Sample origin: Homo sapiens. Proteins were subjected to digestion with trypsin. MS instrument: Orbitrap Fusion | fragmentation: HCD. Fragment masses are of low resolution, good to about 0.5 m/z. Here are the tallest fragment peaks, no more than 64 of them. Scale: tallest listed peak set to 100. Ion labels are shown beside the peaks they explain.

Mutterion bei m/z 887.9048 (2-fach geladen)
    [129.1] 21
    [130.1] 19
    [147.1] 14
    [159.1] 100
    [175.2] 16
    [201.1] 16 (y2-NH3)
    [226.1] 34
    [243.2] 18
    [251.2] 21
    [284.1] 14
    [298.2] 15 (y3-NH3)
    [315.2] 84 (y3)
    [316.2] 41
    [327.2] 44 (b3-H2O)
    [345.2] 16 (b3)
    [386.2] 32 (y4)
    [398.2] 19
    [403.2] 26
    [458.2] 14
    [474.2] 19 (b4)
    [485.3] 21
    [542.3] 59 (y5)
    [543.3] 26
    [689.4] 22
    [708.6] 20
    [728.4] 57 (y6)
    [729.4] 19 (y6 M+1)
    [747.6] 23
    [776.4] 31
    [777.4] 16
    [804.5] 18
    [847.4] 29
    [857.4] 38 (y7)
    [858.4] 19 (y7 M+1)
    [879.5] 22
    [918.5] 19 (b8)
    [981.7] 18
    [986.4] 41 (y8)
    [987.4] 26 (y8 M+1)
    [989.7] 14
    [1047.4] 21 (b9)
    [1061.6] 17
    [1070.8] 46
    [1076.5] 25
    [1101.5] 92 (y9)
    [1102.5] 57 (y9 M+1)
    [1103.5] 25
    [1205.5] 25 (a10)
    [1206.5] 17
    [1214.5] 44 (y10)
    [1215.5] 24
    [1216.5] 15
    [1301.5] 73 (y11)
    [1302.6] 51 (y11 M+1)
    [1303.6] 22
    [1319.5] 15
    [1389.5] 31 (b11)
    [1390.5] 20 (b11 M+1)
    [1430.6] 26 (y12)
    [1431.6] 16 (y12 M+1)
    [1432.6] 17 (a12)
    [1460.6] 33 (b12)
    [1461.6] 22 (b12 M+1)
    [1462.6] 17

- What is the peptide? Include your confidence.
  1. ASWESLDEEWRAPQA	0.99